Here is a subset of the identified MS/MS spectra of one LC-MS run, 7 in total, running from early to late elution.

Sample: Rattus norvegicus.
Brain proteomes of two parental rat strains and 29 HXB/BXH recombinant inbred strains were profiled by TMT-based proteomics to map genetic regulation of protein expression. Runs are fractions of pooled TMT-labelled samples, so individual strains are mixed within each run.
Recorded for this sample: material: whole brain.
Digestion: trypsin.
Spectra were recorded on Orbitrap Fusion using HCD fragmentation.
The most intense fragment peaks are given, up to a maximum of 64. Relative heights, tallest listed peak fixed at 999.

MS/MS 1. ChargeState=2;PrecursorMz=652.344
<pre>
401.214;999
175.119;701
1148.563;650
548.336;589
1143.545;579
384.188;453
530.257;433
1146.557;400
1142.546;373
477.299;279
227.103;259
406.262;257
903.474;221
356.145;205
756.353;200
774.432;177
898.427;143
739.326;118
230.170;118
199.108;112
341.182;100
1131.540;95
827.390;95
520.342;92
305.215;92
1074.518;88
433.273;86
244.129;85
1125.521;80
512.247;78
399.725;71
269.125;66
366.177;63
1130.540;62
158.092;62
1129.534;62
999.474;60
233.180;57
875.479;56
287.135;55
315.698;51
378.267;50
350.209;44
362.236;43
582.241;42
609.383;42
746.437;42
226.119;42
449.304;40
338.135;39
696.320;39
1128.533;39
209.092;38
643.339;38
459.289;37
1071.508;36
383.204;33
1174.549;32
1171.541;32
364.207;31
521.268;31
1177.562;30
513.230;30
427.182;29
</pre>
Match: [+304.2071]-TAAPEEPER
Probability correct: 99%
Identified fragments:
<pre>
401.214;999 = y3
175.119;701 = y1
1148.563;650 = ?
548.336;589 = b3
1143.545;579 = ?
384.188;453 = y3-NH3
530.257;433 = y4
1146.557;400 = ?
1142.546;373 = ?
477.299;279 = b2
227.103;259 = internal PE
406.262;257 = b1
903.474;221 = b6
356.145;205 = internal PEE
756.353;200 = y6
774.432;177 = b5
898.427;143 = y8
739.326;118 = y6-NH3
230.170;118 = ?
199.108;112 = internal PE-CO
341.182;100 = ?
1131.540;95 = ?
827.390;95 = y7
520.342;92 = a3
305.215;92 = whole tag
1074.518;88 = ?
433.273;86 = ?
244.129;85 = ?
1125.521;80 = ?
512.247;78 = y4-H2O
399.725;71 = ?
269.125;66 = ?
366.177;63 = ?
1130.540;62 = ?
158.092;62 = y1-NH3
1129.534;62 = ?
999.474;60 = ?
233.180;57 = ?
875.479;56 = a6
287.135;55 = y2-NH3
315.698;51 = ?
378.267;50 = a1
350.209;44 = ?
362.236;43 = ?
582.241;42 = internal PEEPE
609.383;42 = ?
746.437;42 = a5
226.119;42 = ?
449.304;40 = a2
338.135;39 = internal PEE-H2O
696.320;39 = ?
1128.533;39 = ?
209.092;38 = internal PE-H2O
643.339;38 = precursor-H2O^2+
459.289;37 = b2-H2O
1071.508;36 = ?
383.204;33 = y3-H2O
1174.549;32 = ?
1171.541;32 = ?
364.207;31 = ?
521.268;31 = ?
1177.562;30 = ?
513.230;30 = y4-NH3
427.182;29 = internal APEE
</pre>

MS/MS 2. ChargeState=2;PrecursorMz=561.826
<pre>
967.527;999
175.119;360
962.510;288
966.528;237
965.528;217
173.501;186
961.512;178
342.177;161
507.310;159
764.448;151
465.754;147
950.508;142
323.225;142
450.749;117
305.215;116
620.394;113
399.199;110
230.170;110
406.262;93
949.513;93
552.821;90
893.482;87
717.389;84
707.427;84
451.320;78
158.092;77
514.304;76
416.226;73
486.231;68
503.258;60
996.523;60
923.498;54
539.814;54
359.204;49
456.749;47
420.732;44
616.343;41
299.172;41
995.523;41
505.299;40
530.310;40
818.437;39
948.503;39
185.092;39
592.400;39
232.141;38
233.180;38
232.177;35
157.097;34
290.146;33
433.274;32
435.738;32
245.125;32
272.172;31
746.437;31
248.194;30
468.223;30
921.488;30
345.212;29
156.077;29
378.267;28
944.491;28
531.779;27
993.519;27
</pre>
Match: [+304.2071]-TTISGPSR
Probability correct: 99%
Identified fragments:
<pre>
967.527;999 = ?
175.119;360 = y1
962.510;288 = ?
966.528;237 = ?
965.528;217 = ?
173.501;186 = ?
961.512;178 = ?
342.177;161 = y3-NH3
507.310;159 = b2
764.448;151 = b5
465.754;147 = ?
950.508;142 = ?
323.225;142 = ?
450.749;117 = ?
305.215;116 = whole tag
620.394;113 = b3
399.199;110 = y4-NH3
230.170;110 = ?
406.262;93 = b1
949.513;93 = ?
552.821;90 = precursor-H2O^2+
893.482;87 = ?
717.389;84 = y7
707.427;84 = b4
451.320;78 = ?
158.092;77 = y1-NH3
514.304;76 = ?
416.226;73 = y4
486.231;68 = y5-NH3
503.258;60 = y5
996.523;60 = ?
923.498;54 = ?
539.814;54 = ?
359.204;49 = y3
456.749;47 = ?
420.732;44 = ?
616.343;41 = y6
299.172;41 = ?
995.523;41 = ?
505.299;40 = ?
530.310;40 = ?
818.437;39 = ?
948.503;39 = ?
185.092;39 = ?
592.400;39 = a3
232.141;38 = ?
233.180;38 = ?
232.177;35 = ?
157.097;34 = ?
290.146;33 = ?
433.274;32 = ?
435.738;32 = ?
245.125;32 = y2-NH3
272.172;31 = ?
746.437;31 = b5-H2O
248.194;30 = ?
468.223;30 = ?
921.488;30 = ?
345.212;29 = ?
156.077;29 = ?
378.267;28 = a1
944.491;28 = ?
531.779;27 = ?
993.519;27 = ?
</pre>

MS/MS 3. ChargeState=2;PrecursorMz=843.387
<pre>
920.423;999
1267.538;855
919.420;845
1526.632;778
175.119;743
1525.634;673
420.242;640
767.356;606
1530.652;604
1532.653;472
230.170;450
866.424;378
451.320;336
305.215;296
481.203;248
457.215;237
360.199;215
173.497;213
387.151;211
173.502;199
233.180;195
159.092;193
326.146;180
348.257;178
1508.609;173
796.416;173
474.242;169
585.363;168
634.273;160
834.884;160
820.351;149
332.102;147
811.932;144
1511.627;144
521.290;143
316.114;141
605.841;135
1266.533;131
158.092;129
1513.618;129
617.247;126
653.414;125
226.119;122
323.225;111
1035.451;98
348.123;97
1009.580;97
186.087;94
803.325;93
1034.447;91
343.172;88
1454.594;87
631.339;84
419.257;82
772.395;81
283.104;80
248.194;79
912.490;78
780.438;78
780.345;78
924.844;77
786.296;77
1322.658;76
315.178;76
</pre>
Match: [+304.2071]-DTMDVWC[+57.0215]NGQR
Probability correct: 99%
Identified fragments:
<pre>
920.423;999 = ?
1267.538;855 = ?
919.420;845 = y7
1526.632;778 = ?
175.119;743 = y1
1525.634;673 = ?
420.242;640 = b1
767.356;606 = b4
1530.652;604 = ?
1532.653;472 = ?
230.170;450 = ?
866.424;378 = b5
451.320;336 = ?
305.215;296 = whole tag
481.203;248 = ?
457.215;237 = y4-NH3
360.199;215 = y3
173.497;213 = ?
387.151;211 = ?
173.502;199 = ?
233.180;195 = ?
159.092;193 = Imm-W
326.146;180 = ?
348.257;178 = ?
1508.609;173 = ?
796.416;173 = ?
474.242;169 = y4
585.363;168 = ?
634.273;160 = y5
834.884;160 = ?
820.351;149 = y6
332.102;147 = internal C[+57.0215]NG
811.932;144 = ?
1511.627;144 = ?
521.290;143 = b2
316.114;141 = ?
605.841;135 = ?
1266.533;131 = y10
158.092;129 = y1-NH3
1513.618;129 = ?
617.247;126 = y5-NH3
653.414;125 = ?
226.119;122 = ?
323.225;111 = ?
1035.451;98 = y8 isotope
348.123;97 = internal TMD
1009.580;97 = ?
186.087;94 = ?
803.325;93 = y6-NH3
1034.447;91 = y8
343.172;88 = y3-NH3
1454.594;87 = ?
631.339;84 = ?
419.257;82 = ?
772.395;81 = ?
283.104;80 = ?
248.194;79 = ?
912.490;78 = ?
780.438;78 = ?
780.345;78 = ?
924.844;77 = ?
786.296;77 = ?
1322.658;76 = ?
315.178;76 = ?
</pre>

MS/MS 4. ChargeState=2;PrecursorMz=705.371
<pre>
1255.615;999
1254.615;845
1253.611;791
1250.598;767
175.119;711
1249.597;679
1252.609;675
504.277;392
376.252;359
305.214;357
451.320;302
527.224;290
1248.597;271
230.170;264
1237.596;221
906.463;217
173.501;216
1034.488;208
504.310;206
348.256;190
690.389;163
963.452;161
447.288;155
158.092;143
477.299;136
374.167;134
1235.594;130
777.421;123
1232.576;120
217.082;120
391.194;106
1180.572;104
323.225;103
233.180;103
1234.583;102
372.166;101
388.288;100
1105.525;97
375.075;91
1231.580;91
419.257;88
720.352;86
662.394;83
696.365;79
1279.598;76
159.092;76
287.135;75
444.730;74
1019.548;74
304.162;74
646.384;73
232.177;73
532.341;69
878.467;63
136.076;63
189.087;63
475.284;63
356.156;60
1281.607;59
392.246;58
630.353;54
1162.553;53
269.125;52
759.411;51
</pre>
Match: [+304.2071]-AAGWSELSER
Probability correct: 99%
Identified fragments:
<pre>
1255.615;999 = ?
1254.615;845 = ?
1253.611;791 = ?
1250.598;767 = ?
175.119;711 = y1
1249.597;679 = ?
1252.609;675 = ?
504.277;392 = y4
376.252;359 = b1
305.214;357 = whole tag
451.320;302 = ?
527.224;290 = ?
1248.597;271 = ?
230.170;264 = ?
1237.596;221 = ?
906.463;217 = b6
173.501;216 = ?
1034.488;208 = y9
504.310;206 = b3
348.256;190 = a1
690.389;163 = b4
963.452;161 = y8
447.288;155 = b2
158.092;143 = y1-NH3
477.299;136 = ?
374.167;134 = y3-NH3
1235.594;130 = ?
777.421;123 = b5
1232.576;120 = ?
217.082;120 = ?
391.194;106 = y3
1180.572;104 = ?
323.225;103 = ?
233.180;103 = ?
1234.583;102 = ?
372.166;101 = ?
388.288;100 = ?
1105.525;97 = ?
375.075;91 = ?
1231.580;91 = ?
419.257;88 = ?
720.352;86 = y6
662.394;83 = a4
696.365;79 = precursor-H2O^2+
1279.598;76 = ?
159.092;76 = Imm-W
287.135;75 = y2-NH3
444.730;74 = ?
1019.548;74 = b7
304.162;74 = y2
646.384;73 = ?
232.177;73 = ?
532.341;69 = ?
878.467;63 = a6
136.076;63 = ?
189.087;63 = ?
475.284;63 = ?
356.156;60 = ?
1281.607;59 = ?
392.246;58 = ?
630.353;54 = ?
1162.553;53 = ?
269.125;52 = ?
759.411;51 = b5-H2O
</pre>

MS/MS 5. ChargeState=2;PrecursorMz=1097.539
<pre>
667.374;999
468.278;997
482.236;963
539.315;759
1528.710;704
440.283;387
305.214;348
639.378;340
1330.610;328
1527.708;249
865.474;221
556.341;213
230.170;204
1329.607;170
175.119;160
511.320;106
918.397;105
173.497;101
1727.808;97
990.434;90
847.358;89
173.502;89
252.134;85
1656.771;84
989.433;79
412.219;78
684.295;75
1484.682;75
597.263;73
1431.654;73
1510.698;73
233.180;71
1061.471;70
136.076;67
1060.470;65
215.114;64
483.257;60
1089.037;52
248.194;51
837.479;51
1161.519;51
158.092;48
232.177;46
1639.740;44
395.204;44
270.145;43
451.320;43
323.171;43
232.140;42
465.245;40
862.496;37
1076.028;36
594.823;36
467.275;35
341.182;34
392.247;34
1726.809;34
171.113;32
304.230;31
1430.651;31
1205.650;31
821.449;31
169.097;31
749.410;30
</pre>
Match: [+304.2071]-YAQPTPATAAAYSDSYGR
Probability correct: 99%
Identified fragments:
<pre>
667.374;999 = b3
468.278;997 = b1
482.236;963 = y4
539.315;759 = b2
1528.710;704 = ?
440.283;387 = a1
305.214;348 = whole tag
639.378;340 = a3
1330.610;328 = ?
1527.708;249 = y15
865.474;221 = b5
556.341;213 = ?
230.170;204 = ?
1329.607;170 = y13
175.119;160 = y1
511.320;106 = a2
918.397;105 = y8
173.497;101 = ?
1727.808;97 = ?
990.434;90 = y9 isotope
847.358;89 = y7
173.502;89 = ?
252.134;85 = internal TPA-H2O
1656.771;84 = ?
989.433;79 = y9
412.219;78 = internal PATAA
684.295;75 = y6
1484.682;75 = ?
597.263;73 = y5
1431.654;73 = ?
1510.698;73 = ?
233.180;71 = ?
1061.471;70 = y10 isotope
136.076;67 = Imm-Y
1060.470;65 = y10
215.114;64 = y2-NH3
483.257;60 = internal PATAAA
1089.037;52 = precursor-NH3^2+
248.194;51 = ?
837.479;51 = a5
1161.519;51 = y11
158.092;48 = y1-NH3
232.177;46 = ?
1639.740;44 = ?
395.204;44 = y3
270.145;43 = internal TPA
451.320;43 = ?
323.171;43 = ?
232.140;42 = y2
465.245;40 = ?
862.496;37 = ?
1076.028;36 = ?
594.823;36 = ?
467.275;35 = ?
341.182;34 = internal PATA
392.247;34 = ?
1726.809;34 = y17
171.113;32 = ?
304.230;31 = ?
1430.651;31 = y14
1205.650;31 = b9
821.449;31 = ?
169.097;31 = internal PA
749.410;30 = ?
</pre>

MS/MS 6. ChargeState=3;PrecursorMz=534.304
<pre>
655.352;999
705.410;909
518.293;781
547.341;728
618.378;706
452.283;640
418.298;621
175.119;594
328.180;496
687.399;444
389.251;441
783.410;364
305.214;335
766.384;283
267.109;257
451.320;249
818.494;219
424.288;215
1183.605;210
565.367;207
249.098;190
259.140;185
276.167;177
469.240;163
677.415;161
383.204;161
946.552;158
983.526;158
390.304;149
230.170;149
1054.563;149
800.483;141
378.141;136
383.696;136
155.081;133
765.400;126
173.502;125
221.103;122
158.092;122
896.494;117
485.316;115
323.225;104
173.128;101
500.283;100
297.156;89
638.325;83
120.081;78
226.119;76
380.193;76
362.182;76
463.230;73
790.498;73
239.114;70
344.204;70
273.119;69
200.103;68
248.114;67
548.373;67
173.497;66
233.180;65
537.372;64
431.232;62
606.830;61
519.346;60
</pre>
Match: [+304.2071]-IEASLQHEITR
Probability correct: 99%
Identified fragments:
<pre>
655.352;999 = y5
705.410;909 = b4
518.293;781 = y4
547.341;728 = b2
618.378;706 = b3
452.283;640 = ?
418.298;621 = b1
175.119;594 = y1
328.180;496 = y5^2+
687.399;444 = b4-H2O
389.251;441 = y3
783.410;364 = y6
305.214;335 = whole tag
766.384;283 = y6-NH3
267.109;257 = internal HE
451.320;249 = ?
818.494;219 = b5
424.288;215 = ?
1183.605;210 = y10
565.367;207 = ?
249.098;190 = internal HE-H2O
259.140;185 = y2-NH3
276.167;177 = y2
469.240;163 = ?
677.415;161 = a4
383.204;161 = y6-H2O^2+
946.552;158 = b6
983.526;158 = y8
390.304;149 = a1
230.170;149 = ?
1054.563;149 = y9
800.483;141 = b5-H2O
378.141;136 = ?
383.696;136 = y6-NH3^2+
155.081;133 = ?
765.400;126 = y6-H2O
173.502;125 = ?
221.103;122 = ?
158.092;122 = y1-NH3
896.494;117 = y7
485.316;115 = ?
323.225;104 = ?
173.128;101 = ?
500.283;100 = y4-H2O
297.156;89 = ?
638.325;83 = y5-NH3
120.081;78 = ?
226.119;76 = ?
380.193;76 = internal HEI
362.182;76 = internal HEI-H2O
463.230;73 = ?
790.498;73 = a5
239.114;70 = internal HE-CO
344.204;70 = ?
273.119;69 = ?
200.103;68 = ?
248.114;67 = ?
548.373;67 = ?
173.497;66 = ?
233.180;65 = ?
537.372;64 = ?
431.232;62 = ?
606.830;61 = b8^2+
519.346;60 = a2
</pre>

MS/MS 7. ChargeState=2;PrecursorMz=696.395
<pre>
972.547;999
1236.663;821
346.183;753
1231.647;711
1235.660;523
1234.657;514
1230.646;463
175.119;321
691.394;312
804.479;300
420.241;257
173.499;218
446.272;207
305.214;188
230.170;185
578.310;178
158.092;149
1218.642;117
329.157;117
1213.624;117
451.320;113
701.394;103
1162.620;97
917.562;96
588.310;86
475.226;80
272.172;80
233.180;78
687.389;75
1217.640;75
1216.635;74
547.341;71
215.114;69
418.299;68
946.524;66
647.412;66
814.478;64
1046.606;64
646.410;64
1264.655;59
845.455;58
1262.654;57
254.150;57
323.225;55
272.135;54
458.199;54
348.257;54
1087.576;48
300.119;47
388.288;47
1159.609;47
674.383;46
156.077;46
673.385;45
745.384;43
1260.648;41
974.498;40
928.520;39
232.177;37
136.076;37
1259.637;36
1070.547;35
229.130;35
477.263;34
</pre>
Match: [+304.2071]-DGTLLLEGGGR
Probability correct: 99%
Identified fragments:
<pre>
972.547;999 = y10
1236.663;821 = ?
346.183;753 = y4
1231.647;711 = ?
1235.660;523 = ?
1234.657;514 = ?
1230.646;463 = ?
175.119;321 = y1
691.394;312 = b4
804.479;300 = b5
420.241;257 = b1
173.499;218 = ?
446.272;207 = ?
305.214;188 = whole tag
230.170;185 = ?
578.310;178 = b3
158.092;149 = y1-NH3
1218.642;117 = ?
329.157;117 = y4-NH3
1213.624;117 = ?
451.320;113 = ?
701.394;103 = y7
1162.620;97 = ?
917.562;96 = b6
588.310;86 = y6
475.226;80 = y5
272.172;80 = ?
233.180;78 = ?
687.389;75 = precursor-H2O^2+
1217.640;75 = ?
1216.635;74 = ?
547.341;71 = ?
215.114;69 = y2-NH3
418.299;68 = ?
946.524;66 = ?
647.412;66 = ?
814.478;64 = y8
1046.606;64 = b7
646.410;64 = ?
1264.655;59 = ?
845.455;58 = ?
1262.654;57 = ?
254.150;57 = ?
323.225;55 = ?
272.135;54 = y3-NH3
458.199;54 = y5-NH3
348.257;54 = ?
1087.576;48 = ?
300.119;47 = ?
388.288;47 = ?
1159.609;47 = ?
674.383;46 = ?
156.077;46 = ?
673.385;45 = b4-H2O
745.384;43 = ?
1260.648;41 = ?
974.498;40 = ?
928.520;39 = ?
232.177;37 = ?
136.076;37 = ?
1259.637;36 = ?
1070.547;35 = ?
229.130;35 = ?
477.263;34 = b2
</pre>